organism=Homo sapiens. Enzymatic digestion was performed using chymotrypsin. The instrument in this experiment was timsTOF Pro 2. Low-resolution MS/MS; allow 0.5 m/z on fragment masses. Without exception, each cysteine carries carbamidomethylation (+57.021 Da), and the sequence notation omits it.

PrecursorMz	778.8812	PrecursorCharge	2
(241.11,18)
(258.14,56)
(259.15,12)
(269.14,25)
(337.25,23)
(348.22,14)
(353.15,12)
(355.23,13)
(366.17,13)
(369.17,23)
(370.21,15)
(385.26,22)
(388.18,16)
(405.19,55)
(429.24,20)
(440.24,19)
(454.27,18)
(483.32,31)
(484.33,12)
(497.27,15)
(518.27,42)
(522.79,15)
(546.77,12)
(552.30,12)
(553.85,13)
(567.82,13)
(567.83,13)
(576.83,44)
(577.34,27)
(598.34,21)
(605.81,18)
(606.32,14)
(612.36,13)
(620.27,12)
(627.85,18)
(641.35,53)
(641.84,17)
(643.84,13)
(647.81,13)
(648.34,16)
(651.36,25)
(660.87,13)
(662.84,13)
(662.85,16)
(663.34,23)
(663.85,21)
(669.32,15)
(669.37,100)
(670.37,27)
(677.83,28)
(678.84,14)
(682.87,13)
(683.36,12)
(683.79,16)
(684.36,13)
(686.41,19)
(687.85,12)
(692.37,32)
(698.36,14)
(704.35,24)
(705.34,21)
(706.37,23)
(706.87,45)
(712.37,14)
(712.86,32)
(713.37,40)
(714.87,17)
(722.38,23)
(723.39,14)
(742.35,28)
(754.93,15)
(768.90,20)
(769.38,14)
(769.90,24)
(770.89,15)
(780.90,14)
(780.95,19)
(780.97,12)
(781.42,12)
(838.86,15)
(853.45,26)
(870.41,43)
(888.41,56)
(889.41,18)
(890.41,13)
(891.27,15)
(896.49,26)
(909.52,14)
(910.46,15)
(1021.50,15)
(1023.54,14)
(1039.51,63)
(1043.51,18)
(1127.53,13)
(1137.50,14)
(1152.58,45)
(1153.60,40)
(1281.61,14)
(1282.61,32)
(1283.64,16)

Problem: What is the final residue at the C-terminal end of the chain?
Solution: Q (glutamine).

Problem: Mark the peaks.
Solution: y3 +EEQ (405.19); y4 +L (518.27); y5 +W (704.35); y7 +PS (888.41); b5 (483.32); b6 +D (598.34); b7 +A (669.37); b9 +PS (853.45); b10 +W (1039.51); b11 +L (1152.58); b11++ (576.83); b12 +E (1281.61); y2-H2O (258.14); y3-NH3 (388.18); b4-H2O (366.17); b7-H2O (651.36); b10-H2O (1021.50); b12++ or a7 (641.35); parent-H2O++ (769.90); b5 isotope (484.33); b7 isotope (670.37); y7 isotope (889.41); b11 isotope (1153.60)

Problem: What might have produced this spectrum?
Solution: KTPGVDAPSWLEEQ
Probability: 0.99

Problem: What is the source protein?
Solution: Arfaptin-1 (ARFIP1, P53367), residues 360 to 373.

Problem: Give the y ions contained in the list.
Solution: y3, y4, y5 and y7.

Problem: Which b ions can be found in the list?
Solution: b5, b6, b7, b9, b10, b11 and b12.

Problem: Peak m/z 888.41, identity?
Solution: The signal at m/z 888.41 is annotated y7: the last 7 residues (PSWLEEQ), charge 1+.